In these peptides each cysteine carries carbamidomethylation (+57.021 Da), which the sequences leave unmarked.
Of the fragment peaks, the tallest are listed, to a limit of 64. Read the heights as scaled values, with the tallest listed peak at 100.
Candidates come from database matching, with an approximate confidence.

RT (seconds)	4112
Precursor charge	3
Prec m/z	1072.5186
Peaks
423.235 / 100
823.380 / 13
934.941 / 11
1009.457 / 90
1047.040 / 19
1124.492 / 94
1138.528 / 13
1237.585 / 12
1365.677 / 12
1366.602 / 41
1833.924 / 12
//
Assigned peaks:
423.24 → y3+
1124.49 → b10+
1009.46 → b9+
1366.60 → b12+
1138.53 → y9-NH3+
823.38 → b7+
1365.68 → y11-NH3+
1237.59 → y10-NH3+
First choice: RSETFTTADDNQPSVAIQVFQGERDFTR
Match probability: 60%
Neutral mass: 3214.534 Da

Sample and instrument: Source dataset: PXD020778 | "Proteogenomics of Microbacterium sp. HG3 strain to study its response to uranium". Taxonomy: Microbacterium sp. Enzyme used for proteolysis: trypsin. The instrument used was Q Exactive HF.